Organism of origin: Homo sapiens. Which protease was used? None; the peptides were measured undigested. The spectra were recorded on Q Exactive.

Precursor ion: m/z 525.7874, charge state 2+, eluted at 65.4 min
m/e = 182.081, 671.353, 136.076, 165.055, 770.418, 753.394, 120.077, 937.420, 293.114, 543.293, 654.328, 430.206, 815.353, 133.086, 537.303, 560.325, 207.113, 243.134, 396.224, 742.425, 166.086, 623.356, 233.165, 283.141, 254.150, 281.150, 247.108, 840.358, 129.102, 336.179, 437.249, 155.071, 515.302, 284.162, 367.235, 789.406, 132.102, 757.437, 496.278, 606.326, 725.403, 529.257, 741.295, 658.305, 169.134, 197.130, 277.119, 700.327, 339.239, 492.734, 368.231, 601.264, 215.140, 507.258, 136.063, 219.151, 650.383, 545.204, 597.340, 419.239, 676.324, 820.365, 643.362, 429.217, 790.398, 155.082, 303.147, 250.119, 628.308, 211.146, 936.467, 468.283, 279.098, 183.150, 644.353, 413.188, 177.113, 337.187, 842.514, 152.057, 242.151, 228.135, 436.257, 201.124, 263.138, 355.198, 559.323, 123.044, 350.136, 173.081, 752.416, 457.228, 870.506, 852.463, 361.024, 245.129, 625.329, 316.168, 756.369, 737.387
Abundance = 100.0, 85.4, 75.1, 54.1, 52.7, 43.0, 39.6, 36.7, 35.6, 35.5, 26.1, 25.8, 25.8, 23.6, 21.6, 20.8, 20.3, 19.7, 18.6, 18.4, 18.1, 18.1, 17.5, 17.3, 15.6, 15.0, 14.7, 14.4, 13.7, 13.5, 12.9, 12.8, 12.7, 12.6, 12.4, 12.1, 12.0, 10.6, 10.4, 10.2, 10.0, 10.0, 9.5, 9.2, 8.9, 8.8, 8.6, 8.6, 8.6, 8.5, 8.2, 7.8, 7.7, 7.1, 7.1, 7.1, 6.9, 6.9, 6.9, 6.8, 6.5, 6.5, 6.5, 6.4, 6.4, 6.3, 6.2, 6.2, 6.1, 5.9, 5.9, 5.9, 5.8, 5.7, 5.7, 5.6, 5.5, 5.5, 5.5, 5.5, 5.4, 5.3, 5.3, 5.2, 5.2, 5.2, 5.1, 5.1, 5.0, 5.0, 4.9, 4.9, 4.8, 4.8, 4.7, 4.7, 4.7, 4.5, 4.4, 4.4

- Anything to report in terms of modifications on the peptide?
  None.

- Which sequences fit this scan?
  FPANIQVVY - very high, 98%

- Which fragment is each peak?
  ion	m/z
y1	182.081
y2	281.150
b2	245.129
b3	316.168
b4	430.206
b5	543.293
b6	671.353
b7	770.418
y2-H2O	263.138
b6-NH3	654.328
b7-H2O	752.416
b7-NH3	753.394
b8-NH3	852.463
a5	515.302
a6	643.362
a7	742.425
internal-PAN	283.141
internal-PANI	396.224
internal-PANIQV	623.356
imm. Y	136.076

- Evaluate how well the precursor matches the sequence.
  We calculate m/z 525.7846, so the error is +5.4 ppm.